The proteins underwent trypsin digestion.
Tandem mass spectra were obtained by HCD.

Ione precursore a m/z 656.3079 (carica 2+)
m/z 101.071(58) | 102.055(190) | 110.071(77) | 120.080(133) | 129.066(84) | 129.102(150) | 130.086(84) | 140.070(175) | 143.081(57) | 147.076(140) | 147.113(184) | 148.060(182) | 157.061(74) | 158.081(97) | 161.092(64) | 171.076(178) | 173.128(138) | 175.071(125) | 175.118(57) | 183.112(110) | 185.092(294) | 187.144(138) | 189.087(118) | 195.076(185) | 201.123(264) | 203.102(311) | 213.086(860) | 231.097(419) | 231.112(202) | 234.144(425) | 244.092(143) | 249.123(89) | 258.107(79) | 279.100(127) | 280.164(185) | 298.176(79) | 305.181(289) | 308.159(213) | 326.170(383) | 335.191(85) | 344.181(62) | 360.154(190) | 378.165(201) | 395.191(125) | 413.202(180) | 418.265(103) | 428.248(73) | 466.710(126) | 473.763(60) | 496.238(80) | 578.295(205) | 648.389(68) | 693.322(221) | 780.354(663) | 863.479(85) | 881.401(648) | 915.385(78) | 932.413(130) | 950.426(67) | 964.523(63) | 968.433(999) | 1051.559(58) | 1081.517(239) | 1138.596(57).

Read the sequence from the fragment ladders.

For precursor m/z 656.3079 and charge 2+: neutral mass 1310.601 Da.

Starting from water plus a proton (19.018), the y series reads from the C-terminus:
y1 147.113: +128.095 = K
y2 234.144: +87.031 = S
y3 305.181: +71.037 = A
y4 418.265: +113.084 = L/I
y5 578.295: +160.030 = C(+57.02)
y6 693.322: +115.027 = D
y7 780.354: +87.032 = S
y8 881.401: +101.047 = T
y9 968.433: +87.032 = S
y10 1081.517: +113.084 = L/I
Gap between the last y ion and the whole peptide (MH+): 230.09 = perhaps E + T, or M + V (order unknown)

Series: b; read from: N-terminus; start: a proton (1.007):
b2 231.097: +230.090 = perhaps E + T, or M + V (order unknown)
b3 344.181: +113.084 = L/I

Partial sequence: {230.090}LSTSDC[Carbamidomethyl]LASK. I and L are not distinguished.

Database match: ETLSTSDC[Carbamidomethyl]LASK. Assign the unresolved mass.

The gap of 230.090 is ET, calculated 230.090.
Whole peptide: calculated 1310.602 Da, measured 1310.601.

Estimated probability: 0.99
Ions assigned:
- y9, 968.433
- b2-18, 213.086
- y7, 780.354
- y8, 881.401
- y2, 234.144
- b2, 231.097
- b3-18, 326.170
- a2, 203.102
- y3, 305.181
- int. LS, 201.123
- y10, 1081.517
- y6, 693.322
- y5, 578.295
- a1, 102.055
- y1, 147.113
- b4-18, 413.202
- int. ST-18, 171.076
- y1-18, 129.102
- int. LS-28, 173.128
- int. ST, 189.087
- int. LS-18, 183.112
- y4, 418.265
- y1-17, 130.086
- y9-18, 950.426
- int. ST-28, 161.092
- b3, 344.181